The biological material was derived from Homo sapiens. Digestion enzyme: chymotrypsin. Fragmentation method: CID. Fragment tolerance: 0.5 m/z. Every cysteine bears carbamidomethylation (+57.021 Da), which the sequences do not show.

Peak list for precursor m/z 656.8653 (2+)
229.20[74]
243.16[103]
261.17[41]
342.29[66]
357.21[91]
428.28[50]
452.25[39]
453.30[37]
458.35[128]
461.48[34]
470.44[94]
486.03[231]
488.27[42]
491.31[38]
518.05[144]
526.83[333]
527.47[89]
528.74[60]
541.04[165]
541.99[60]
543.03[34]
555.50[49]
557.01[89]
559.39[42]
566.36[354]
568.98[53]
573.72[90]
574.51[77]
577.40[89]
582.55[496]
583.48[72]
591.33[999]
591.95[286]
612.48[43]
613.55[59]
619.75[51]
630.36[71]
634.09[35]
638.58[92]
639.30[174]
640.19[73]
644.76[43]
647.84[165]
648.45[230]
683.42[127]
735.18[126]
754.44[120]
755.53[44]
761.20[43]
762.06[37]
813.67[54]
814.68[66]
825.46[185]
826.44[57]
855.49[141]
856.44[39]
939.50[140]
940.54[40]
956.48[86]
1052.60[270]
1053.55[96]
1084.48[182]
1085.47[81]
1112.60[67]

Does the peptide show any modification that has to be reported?
No, nothing to report.

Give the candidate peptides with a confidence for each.
  TVRTPGAAANLEL: 0.99

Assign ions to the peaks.
mz,ion
261.17,y2
488.27,y4
559.39,y5
630.36,y6
855.49,y9
956.48,y10
1112.60,y11
557.01,y11++
357.21,b3
458.35,b4
683.42,b7
754.44,b8
825.46,b9
939.50,b10
470.44,b10++
1052.60,b11
526.83,b11++
591.33,b12++
243.16,y2-H2O
582.55,b12-H2O++
647.84,p-H2O++
755.53,b8 isotope
826.44,b9 isotope
856.44,y9 isotope
940.54,b10 isotope
1053.55,b11 isotope

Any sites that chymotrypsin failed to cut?
1 missed: after L11.

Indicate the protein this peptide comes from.
Alpha-1B-glycoprotein (A1BG, P04217), residues 445 to 457.